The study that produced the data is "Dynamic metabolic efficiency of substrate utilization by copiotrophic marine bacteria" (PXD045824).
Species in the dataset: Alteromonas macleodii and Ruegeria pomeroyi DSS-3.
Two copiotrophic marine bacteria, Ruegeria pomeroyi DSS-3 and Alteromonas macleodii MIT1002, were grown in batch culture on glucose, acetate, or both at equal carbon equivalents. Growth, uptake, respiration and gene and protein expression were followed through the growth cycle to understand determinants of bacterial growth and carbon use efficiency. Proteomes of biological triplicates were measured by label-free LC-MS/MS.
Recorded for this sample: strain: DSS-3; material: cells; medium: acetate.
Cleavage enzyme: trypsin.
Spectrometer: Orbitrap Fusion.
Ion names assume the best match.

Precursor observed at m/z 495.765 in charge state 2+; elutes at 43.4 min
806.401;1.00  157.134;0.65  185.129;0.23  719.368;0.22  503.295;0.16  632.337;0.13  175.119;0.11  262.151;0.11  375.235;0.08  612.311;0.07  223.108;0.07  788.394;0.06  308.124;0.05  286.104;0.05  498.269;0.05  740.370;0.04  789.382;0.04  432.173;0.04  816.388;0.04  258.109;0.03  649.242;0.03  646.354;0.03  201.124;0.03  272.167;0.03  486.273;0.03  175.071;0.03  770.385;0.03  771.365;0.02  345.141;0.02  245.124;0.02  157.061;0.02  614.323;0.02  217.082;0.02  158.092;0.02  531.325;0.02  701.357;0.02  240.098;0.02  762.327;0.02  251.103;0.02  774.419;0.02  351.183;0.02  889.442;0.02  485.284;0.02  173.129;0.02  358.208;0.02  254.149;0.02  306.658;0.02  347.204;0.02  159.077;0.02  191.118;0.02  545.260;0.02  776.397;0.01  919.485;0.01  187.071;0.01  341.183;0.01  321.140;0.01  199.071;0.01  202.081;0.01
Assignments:
m/z 175.119: y1 +R
m/z 262.151: y2 +S
m/z 375.235: y3 +I
m/z 503.295: y4 +Q
m/z 632.337: y5 +E
m/z 719.368: y6 +S
m/z 806.401: y7 +S
m/z 919.485: y8 +L
m/z 185.129: b2 +AL
m/z 158.092: y1-17
m/z 245.124: y2-17
m/z 358.208: y3-17
m/z 485.284: y4-18
m/z 614.323: y5-18
m/z 701.357: y6-18
m/z 351.183: y6-18^2+
m/z 788.394: y7-18
m/z 789.382: y7-17
m/z 254.149: b3-18
m/z 341.183: b4-18
m/z 157.134: a2
m/z 157.061: int SS-18
m/z 173.129: int LS-28
m/z 175.071: int SS
m/z 199.071: int SE-18
m/z 201.124: int LS
m/z 217.082: int SE
m/z 240.098: int EQ-18
m/z 258.109: int EQ
m/z 345.141: int SEQ
m/z 432.173: int SSEQ
Leading candidate: ALSSEQISR - very high, 99%
Calculated mass: 989.5142 Da | Intensity explained: 81% | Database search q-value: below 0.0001 | Source protein: 3-oxo-tetronate 4-phosphate decarboxylase (fucA, Q5LQD0) | Residues: 196-204 | Organism: Ruegeria pomeroyi